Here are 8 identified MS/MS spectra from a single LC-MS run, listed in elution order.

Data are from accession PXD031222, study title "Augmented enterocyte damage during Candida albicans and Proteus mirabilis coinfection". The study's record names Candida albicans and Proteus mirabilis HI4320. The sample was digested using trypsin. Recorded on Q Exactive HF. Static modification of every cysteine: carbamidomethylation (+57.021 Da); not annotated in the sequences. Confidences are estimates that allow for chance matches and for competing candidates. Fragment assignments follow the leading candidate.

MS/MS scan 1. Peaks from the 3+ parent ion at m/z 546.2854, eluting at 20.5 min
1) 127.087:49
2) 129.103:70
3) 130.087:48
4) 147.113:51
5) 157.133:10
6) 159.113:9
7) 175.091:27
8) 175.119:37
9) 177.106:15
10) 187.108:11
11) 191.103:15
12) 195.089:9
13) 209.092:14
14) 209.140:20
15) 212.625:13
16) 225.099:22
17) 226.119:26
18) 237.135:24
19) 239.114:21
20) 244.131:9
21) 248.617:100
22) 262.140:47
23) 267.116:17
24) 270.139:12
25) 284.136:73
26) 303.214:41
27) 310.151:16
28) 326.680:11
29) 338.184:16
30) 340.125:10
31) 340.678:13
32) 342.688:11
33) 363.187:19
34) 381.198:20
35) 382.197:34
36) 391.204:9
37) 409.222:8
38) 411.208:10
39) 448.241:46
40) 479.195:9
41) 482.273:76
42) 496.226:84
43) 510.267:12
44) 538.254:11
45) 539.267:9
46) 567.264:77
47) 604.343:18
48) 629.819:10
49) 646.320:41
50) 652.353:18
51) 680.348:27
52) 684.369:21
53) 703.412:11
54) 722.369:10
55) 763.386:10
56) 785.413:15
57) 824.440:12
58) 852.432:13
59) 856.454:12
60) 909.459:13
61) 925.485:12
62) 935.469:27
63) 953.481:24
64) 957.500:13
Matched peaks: y_1 147.113 | y_2 262.140 | y_4 448.241 | y_6 684.369 | y_6²⁺ 342.688 | y_7 785.413 | y_8 856.454 | y_9 957.500 | b_3 381.198 | b_3²⁺ 191.103 | b_4 496.226 | b_4²⁺ 248.617 | b_5 567.264 | b_5²⁺ 284.136 | b_6 680.348 | b_6²⁺ 340.678 | b_7²⁺ 391.204 | b_8 852.432 | b_9 953.481 | y_1-H2O 129.103 | y_1-NH3 130.087 | y_2-H2O 244.131 | b_3-H2O 363.187 | b_7-H2O 763.386 | b_7-H2O²⁺ 382.197 | b_9-H2O 935.469 | b_12-H2O²⁺ 629.819 | a_5 539.267 | a_6 652.353 | a_8 824.440 | a_9 925.485 | int. VS-CO 159.113 | int. VS 187.108 | int. HV-CO 209.140 | int. SH 225.099 | int. HV 237.135 | int. TH 239.114 | int. ATH 310.151 | int. THV 338.184 | int. SHD 340.125 | int. ATHV 409.222
First choice: RSHDALTATHVSVDK 99%
Share of listed intensity explained: 69%
Backbone bonds with an ion: 10 of 14
Precursor neutral mass: 1635.834 Da

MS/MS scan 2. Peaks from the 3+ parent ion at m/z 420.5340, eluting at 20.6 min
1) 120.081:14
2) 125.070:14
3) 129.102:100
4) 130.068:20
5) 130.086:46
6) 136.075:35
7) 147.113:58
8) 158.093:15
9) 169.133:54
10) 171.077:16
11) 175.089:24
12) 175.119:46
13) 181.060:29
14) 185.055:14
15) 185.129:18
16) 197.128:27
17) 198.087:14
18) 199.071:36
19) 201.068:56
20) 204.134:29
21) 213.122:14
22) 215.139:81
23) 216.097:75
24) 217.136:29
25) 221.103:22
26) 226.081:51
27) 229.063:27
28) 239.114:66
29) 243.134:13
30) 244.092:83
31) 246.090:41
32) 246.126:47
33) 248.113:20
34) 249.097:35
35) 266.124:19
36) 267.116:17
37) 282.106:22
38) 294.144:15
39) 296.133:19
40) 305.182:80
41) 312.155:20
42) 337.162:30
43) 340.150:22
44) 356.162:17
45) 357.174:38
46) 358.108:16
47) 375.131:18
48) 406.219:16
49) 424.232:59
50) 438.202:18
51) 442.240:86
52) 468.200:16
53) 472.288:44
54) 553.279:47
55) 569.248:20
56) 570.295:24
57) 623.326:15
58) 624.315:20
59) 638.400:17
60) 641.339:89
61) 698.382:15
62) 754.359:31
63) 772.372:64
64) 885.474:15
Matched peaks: y_1 147.113 | y_2 204.134 | y_3 305.182 | y_4 442.240 | y_5 570.295 | y_6 641.339 | y_7 772.372 | y_8 885.474 | b_2 246.090 | b_3 375.131 | y_1-H2O 129.102 | y_1-NH3 130.086 | y_4-H2O 424.232 | y_5-NH3 553.279 | y_6-H2O 623.326 | y_6-NH3 624.315 | y_7-H2O 754.359 | b_2-NH3 229.063 | b_3-NH3 358.108 | int. HTG 296.133 | int. AQH 337.162 | int. NEL 357.174 | int. MAQH 468.200
First choice: MNELMAQHTGK 99%
Share of listed intensity explained: 44%
Backbone bonds with an ion: 9 of 10
Precursor neutral mass: 1258.580 Da

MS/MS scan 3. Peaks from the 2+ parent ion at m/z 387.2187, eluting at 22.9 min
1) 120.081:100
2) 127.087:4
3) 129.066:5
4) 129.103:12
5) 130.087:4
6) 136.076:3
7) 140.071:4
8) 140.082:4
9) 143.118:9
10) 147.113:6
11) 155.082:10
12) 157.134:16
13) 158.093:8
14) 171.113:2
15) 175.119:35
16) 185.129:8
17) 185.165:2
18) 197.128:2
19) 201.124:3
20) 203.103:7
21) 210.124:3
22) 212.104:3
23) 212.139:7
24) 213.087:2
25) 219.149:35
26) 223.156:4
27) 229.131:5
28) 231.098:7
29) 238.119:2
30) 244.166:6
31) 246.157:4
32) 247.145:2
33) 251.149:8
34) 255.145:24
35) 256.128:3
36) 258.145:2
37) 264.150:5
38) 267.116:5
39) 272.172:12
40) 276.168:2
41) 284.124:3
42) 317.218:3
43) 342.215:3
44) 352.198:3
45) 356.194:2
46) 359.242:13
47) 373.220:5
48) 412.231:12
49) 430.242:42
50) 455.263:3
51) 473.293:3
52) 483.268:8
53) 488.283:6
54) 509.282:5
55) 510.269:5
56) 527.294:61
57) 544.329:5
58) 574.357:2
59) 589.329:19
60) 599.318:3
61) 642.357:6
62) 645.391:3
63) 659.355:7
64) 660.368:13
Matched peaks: y_1 175.119 | y_2 272.172 | y_3 373.220 | y_4 430.242 | y_5 527.294 | y_5²⁺ 264.150 | b_2 247.145 | b_6 599.318 | y_1-NH3 158.093 | y_2-NH3 255.145 | y_3-NH3 356.194 | y_4-H2O 412.231 | y_5-H2O 509.282 | y_5-NH3 510.269 | b_2-H2O 229.131 | a_2 219.149 | int. PG-CO 127.087 | int. PG 155.082 | int. VP 197.128 | int. PGT-H2O 238.119 | int. PGT 256.128 | Imm-F 120.081
First choice: FVPGTPR 98%
Share of listed intensity explained: 62%
Backbone bonds with an ion: 5 of 6
Precursor neutral mass: 772.423 Da

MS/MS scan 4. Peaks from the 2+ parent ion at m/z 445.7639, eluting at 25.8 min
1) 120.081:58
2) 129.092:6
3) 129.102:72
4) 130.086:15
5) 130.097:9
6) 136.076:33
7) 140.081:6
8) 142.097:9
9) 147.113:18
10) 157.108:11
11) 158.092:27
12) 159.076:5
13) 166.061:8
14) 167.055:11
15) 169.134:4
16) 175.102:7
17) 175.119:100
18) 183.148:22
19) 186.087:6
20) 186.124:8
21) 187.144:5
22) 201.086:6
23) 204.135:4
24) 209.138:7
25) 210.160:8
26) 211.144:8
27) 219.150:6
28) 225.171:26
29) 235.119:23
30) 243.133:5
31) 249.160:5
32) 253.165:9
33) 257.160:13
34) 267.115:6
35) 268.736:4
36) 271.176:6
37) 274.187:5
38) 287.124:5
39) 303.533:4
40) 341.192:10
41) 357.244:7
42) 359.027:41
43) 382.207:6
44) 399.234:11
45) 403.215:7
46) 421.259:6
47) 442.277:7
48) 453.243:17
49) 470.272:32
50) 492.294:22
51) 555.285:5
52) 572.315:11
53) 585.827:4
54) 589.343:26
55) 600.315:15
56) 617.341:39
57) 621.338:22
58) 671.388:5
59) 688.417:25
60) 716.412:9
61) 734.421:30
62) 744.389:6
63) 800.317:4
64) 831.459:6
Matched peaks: y_1 175.119 | y_2 274.187 | y_3 421.259 | y_4 492.294 | y_5 621.338 | y_6 734.421 | b_3 399.234 | b_4 470.272 | b_5 617.341 | b_6 716.412 | y_1-H2O 157.108 | y_1-NH3 158.092 | y_2-NH3 257.160 | b_2-NH3 253.165 | b_3-NH3 382.207 | b_4-NH3 453.243 | b_5-NH3 600.315 | a_4 442.277 | a_5 589.343 | a_6 688.417 | int. EA 201.086 | int. LE 243.133 | Imm-F 120.081
First choice: RLEAFVR 99%
Share of listed intensity explained: 52%
Backbone bonds with an ion: 6 of 6
Precursor neutral mass: 889.513 Da

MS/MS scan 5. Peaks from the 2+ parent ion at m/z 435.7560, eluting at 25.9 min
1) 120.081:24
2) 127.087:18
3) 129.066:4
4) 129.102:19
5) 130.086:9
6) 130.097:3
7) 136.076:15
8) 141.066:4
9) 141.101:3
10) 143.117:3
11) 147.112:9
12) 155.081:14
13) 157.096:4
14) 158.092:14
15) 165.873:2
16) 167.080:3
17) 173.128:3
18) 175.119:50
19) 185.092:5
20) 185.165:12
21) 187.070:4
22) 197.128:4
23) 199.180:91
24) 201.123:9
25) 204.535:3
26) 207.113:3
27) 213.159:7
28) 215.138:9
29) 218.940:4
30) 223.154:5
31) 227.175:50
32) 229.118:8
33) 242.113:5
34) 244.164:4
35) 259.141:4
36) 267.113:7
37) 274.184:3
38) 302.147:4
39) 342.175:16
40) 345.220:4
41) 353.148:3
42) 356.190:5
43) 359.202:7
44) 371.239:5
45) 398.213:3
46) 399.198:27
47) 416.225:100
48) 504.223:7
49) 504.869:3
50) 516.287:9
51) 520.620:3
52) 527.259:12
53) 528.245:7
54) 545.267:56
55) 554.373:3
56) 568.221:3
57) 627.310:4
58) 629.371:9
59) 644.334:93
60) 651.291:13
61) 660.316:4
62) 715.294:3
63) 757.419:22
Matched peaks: y_1 175.119 | y_3 359.202 | y_4 416.225 | y_5 545.267 | y_6 644.334 | y_7 757.419 | b_2 227.175 | y_1-NH3 158.092 | y_3-NH3 342.175 | y_4-H2O 398.213 | y_4-NH3 399.198 | y_5-H2O 527.259 | y_5-NH3 528.245 | y_6-NH3 627.310 | a_2 199.180 | int. GP-CO 127.087 | int. GP 155.081 | int. PS-CO 157.096 | int. PS-H2O 167.080 | int. PS 185.092 | int. LV-CO 185.165 | int. EG 187.070 | int. VE-CO 201.123 | int. LV 213.159 | int. VE 229.118 | int. GPS 242.113
First choice: ILVEGPSR 99%
Share of listed intensity explained: 75%
Backbone bonds with an ion: 6 of 7
Precursor neutral mass: 869.497 Da

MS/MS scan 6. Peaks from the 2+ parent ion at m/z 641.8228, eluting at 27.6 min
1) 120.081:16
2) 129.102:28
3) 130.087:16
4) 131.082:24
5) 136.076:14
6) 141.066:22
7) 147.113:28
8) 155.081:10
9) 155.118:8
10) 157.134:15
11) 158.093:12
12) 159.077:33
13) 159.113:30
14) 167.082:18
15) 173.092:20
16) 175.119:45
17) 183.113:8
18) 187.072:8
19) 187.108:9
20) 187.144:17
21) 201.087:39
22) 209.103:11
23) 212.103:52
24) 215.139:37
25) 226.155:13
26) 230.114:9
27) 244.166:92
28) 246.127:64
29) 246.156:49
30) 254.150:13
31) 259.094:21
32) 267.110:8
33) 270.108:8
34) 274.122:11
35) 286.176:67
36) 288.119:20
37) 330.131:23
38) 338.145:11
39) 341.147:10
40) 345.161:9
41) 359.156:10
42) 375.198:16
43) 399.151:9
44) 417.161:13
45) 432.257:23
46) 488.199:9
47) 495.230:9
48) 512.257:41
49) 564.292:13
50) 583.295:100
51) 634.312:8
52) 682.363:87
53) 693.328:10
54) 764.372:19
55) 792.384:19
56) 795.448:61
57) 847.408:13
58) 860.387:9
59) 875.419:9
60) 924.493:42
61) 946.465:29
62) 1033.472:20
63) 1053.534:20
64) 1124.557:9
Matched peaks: y_1 175.119 | y_2 246.156 | y_3 375.198 | y_4 512.257 | y_5 583.295 | y_6 682.363 | y_7 795.448 | y_8 924.493 | y_9 1053.534 | b_2 159.077 | b_3 230.114 | b_4 359.156 | b_5 488.199 | y_1-NH3 158.093 | y_4-NH3 495.230 | b_2-H2O 141.066 | b_3-H2O 212.103 | b_4-H2O 341.147 | a_2 131.082 | int. AE-CO 173.092 | int. AE 201.087 | int. AH 209.103 | int. EE 259.094 | int. HE 267.110 | int. SAE-H2O 270.108 | int. SAE 288.119 | int. AEE 330.131 | int. AHE 338.145 | int. SAEE 417.161
First choice: ASAEELVAHEAR 99%
Share of listed intensity explained: 53%
Backbone bonds with an ion: 10 of 11
Precursor neutral mass: 1281.631 Da
Probable co-eluting peptide: CIAM[Oxidation]GTSDGLSR [z=2] - b_2 274.122 | b_3 345.161 | y_4 432.257 | y_6 634.312 | y_8 792.384

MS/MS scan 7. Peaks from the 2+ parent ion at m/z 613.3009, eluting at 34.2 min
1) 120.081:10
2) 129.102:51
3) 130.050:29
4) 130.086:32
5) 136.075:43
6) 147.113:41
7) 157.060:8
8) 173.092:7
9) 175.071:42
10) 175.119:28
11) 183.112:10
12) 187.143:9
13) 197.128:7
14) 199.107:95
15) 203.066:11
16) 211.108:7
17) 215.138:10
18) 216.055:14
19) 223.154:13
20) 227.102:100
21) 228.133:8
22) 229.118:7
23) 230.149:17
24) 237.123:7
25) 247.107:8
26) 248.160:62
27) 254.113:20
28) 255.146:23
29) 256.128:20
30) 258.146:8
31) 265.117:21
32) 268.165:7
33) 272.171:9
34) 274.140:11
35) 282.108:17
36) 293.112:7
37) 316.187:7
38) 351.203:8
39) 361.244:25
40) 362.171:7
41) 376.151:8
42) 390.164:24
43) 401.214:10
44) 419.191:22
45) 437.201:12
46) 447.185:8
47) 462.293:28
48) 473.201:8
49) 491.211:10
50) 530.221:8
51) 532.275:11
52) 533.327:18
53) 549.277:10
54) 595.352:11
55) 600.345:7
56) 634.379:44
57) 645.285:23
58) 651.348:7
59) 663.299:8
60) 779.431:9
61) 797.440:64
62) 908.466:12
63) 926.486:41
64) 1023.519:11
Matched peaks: y_1 147.113 | y_2 248.160 | y_3 361.244 | y_4 462.293 | y_5 533.327 | y_6 634.379 | y_7 797.440 | y_8 926.486 | y_9 1023.519 | b_2 203.066 | y_1-H2O 129.102 | y_1-NH3 130.086 | y_2-H2O 230.149 | y_7-H2O 779.431 | y_8-H2O 908.466 | b_3-H2O 282.108 | a_2 175.071 | int. TA 173.092 | int. TI-CO 187.143 | int. TI-H2O 197.128 | int. PE-CO 199.107 | int. TI 215.138 | int. PE 227.102 | int. YT-CO 237.123 | int. YT-H2O 247.107 | int. TAT-H2O 256.128 | int. YT 265.117 | int. TAT 274.140 | int. EY 293.112 | int. TIT 316.187 | int. PEY 390.164 | int. YTAT 437.201 | int. PEYT 491.211 | int. PEYTAT 663.299 | Imm-Y 136.075
First choice: DSPEYTATITK 99%
Share of listed intensity explained: 73%
Backbone bonds with an ion: 9 of 10
Precursor neutral mass: 1224.587 Da

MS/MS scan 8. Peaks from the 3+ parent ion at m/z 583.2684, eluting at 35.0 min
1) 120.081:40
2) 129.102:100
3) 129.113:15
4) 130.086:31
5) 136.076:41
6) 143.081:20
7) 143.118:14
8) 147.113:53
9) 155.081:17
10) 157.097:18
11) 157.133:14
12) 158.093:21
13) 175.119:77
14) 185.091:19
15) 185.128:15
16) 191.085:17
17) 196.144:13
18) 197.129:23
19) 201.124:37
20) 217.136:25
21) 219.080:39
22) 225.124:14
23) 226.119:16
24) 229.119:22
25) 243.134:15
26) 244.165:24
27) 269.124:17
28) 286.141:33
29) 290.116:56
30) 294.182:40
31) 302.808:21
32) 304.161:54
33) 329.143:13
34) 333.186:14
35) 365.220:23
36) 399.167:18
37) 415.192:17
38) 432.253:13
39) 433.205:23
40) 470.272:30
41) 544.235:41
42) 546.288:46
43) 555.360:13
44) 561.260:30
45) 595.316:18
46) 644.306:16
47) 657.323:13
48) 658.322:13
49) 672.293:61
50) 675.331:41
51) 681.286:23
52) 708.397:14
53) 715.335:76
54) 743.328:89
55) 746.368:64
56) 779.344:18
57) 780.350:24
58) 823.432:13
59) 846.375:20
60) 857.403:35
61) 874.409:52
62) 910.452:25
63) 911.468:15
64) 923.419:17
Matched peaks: y_1 175.119 | y_2 304.161 | y_3 433.205 | y_4 546.288 | y_5 675.331 | y_6 746.368 | b_3 415.192 | b_4 544.235 | b_5 672.293 | b_6 743.328 | y_1-NH3 158.093 | y_5-H2O 657.323 | y_7-NH3 857.403 | b_2-NH3 269.124 | a_1 129.113 | a_6 715.335 | int. EQA 329.143
First choice: REEEQAMQAEIEER 99%
Share of listed intensity explained: 37%
Backbone bonds with an ion: 10 of 13
Precursor neutral mass: 1746.783 Da
Probable co-eluting peptide: GTPSDIYVGTR [z=2] - y_3 333.186 | y_4 432.253 | y_5 595.316 | y_6 708.397 | y_7 823.432